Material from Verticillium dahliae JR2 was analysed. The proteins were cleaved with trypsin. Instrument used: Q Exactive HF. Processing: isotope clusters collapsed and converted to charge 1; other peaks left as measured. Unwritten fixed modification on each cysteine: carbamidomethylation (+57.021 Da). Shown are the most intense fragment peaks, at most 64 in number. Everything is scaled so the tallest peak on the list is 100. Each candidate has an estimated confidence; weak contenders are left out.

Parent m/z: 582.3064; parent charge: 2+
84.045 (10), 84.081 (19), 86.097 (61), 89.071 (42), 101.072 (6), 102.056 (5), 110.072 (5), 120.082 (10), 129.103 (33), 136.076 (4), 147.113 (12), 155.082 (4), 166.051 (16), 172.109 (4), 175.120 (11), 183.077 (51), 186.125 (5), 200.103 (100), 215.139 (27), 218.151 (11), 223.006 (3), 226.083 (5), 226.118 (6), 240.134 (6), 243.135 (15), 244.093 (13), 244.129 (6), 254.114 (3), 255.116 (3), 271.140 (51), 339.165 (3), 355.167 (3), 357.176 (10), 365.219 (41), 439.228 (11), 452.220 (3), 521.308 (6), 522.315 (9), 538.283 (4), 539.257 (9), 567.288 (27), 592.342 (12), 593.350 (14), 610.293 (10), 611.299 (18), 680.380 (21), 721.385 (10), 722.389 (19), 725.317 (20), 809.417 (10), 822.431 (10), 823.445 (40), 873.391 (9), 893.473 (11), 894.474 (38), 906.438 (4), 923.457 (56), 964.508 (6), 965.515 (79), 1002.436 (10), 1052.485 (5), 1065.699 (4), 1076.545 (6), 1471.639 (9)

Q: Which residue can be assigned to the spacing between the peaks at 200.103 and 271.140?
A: The distance between the peaks is 71.037, which fits the residue mass of alanine (A), 71.037.

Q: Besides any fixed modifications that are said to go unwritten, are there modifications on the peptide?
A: None to report.

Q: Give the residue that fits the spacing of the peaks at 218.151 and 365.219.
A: Gap of 147.068 observed, consistent with residue mass 147.068 for phenylalanine (F).

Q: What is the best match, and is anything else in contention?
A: AQAATEAGVFAK (confidence 99%)

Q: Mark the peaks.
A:
84.045	Imm-E-H2O
84.081	Imm-K-NH3
101.072	Imm-Q
102.056	Imm-E
120.082	Imm-F
129.103	y_1-H2O
147.113	y_1
172.109	a_2
183.077	b_2-NH3
200.103	b_2
218.151	y_2
226.118	int AAT-H2O
244.129	int AAT
254.114	b_3-NH3
271.140	b_3
357.176	int EAGV
365.219	y_3
521.308	y_5
538.283	y_11-NH3^2
592.342	y_6
721.385	y_7
822.431	y_8
893.473	y_9
964.508	y_10